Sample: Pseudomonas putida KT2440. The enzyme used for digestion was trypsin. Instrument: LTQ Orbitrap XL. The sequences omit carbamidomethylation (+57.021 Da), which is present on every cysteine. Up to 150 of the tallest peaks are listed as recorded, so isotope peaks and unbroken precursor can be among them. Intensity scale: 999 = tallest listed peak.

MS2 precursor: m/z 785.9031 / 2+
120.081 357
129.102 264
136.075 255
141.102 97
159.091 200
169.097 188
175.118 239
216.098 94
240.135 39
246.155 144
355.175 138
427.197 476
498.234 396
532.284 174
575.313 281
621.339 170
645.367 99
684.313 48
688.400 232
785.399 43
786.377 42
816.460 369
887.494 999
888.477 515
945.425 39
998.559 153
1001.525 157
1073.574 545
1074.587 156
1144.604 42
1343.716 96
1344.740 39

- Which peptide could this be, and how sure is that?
  [-17.0265]-QAFPAWAQLSLEAR
Estimated probability: 0.99

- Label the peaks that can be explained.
  120.081 imm(F), 141.102 int(PA-CO), 159.091 imm(W), 169.097 int(PA), 175.118 y1, 246.155 y2, 355.175 int(PAW), 427.197 b4, 498.234 b5, 575.313 y5, 621.339 y11 2+, 684.313 b6, 688.400 y6, 816.460 y7, 887.494 y8, 1073.574 y9, 1144.604 y10